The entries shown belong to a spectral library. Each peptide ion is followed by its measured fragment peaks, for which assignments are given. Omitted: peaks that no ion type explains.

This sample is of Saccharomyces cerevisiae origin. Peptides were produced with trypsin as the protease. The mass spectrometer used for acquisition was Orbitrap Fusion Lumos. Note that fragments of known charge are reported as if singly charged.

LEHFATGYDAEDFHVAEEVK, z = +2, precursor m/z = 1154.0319
m/z 246.182 | rel_int 9 | label y2
m/z 257.140 | rel_int 19 | label int. HF-CO
m/z 267.109 | rel_int 17 | label int. EH
m/z 285.135 | rel_int 33 | label int. HF
m/z 330.131 | rel_int 12 | label int. AEE
m/z 362.182 | rel_int 16 | label b3-H2O
m/z 380.194 | rel_int 100 | label b3
m/z 499.267 | rel_int 24 | label a4
m/z 527.262 | rel_int 34 | label b4
m/z 575.305 | rel_int 39 | label y5
m/z 598.300 | rel_int 21 | label b5
m/z 674.374 | rel_int 23 | label y6
m/z 811.433 | rel_int 18 | label y7
m/z 866.887 | rel_int 10 | label b15 2+
m/z 958.500 | rel_int 32 | label y8
m/z 1031.444 | rel_int 10 | label b18 2+
m/z 1032.968 | rel_int 23 | label y18 2+
m/z 1034.450 | rel_int 10 | label b9
m/z 1073.527 | rel_int 17 | label y9
m/z 1145.029 | rel_int 9 | label p-H2O 2+
m/z 1273.609 | rel_int 25 | label y11
m/z 1349.571 | rel_int 23 | label b12
m/z 1388.636 | rel_int 24 | label y12
m/z 1496.635 | rel_int 13 | label b13
m/z 1608.718 | rel_int 46 | label y14
m/z 1709.766 | rel_int 42 | label y15
m/z 1732.779 | rel_int 9 | label b15
m/z 1780.808 | rel_int 53 | label y16
m/z 1927.871 | rel_int 27 | label y17
m/z 2307.056 | rel_int 29 | label p
How sure: confident, 99%

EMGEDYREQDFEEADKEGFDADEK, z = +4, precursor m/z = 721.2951
m/z 187.071 | rel_int 32 | label int. GE
m/z 233.096 | rel_int 30 | label a2
m/z 243.080 | rel_int 13 | label b2-H2O
m/z 258.145 | rel_int 32 | label y2-H2O
m/z 276.156 | rel_int 35 | label y2
m/z 284.088 | rel_int 10 | label int. GED-H2O
m/z 302.098 | rel_int 13 | label int. GED
m/z 391.183 | rel_int 8 | label y3
m/z 462.220 | rel_int 25 | label y4
m/z 577.252 | rel_int 17 | label y5
m/z 668.289 | rel_int 11 | label y12-H2O 2+
m/z 677.294 | rel_int 13 | label y12 2+
m/z 732.812 | rel_int 11 | label y13-H2O 2+
m/z 763.329 | rel_int 8 | label y7-H2O
m/z 781.337 | rel_int 47 | label y7
m/z 815.353 | rel_int 12 | label y14 2+
m/z 872.865 | rel_int 8 | label y15 2+
m/z 892.371 | rel_int 12 | label y8-H2O
m/z 910.381 | rel_int 48 | label y8
m/z 1153.500 | rel_int 15 | label y10
m/z 1224.539 | rel_int 22 | label y11
m/z 1235.467 | rel_int 32 | label b10-H2O
m/z 1353.582 | rel_int 10 | label y12
m/z 1482.624 | rel_int 23 | label y13
m/z 2302.980 | rel_int 7 | label y19-H2O
m/z 2320.988 | rel_int 46 | label y19
m/z 2436.018 | rel_int 43 | label y20
m/z 2622.079 | rel_int 100 | label y22
How sure: confident, 99%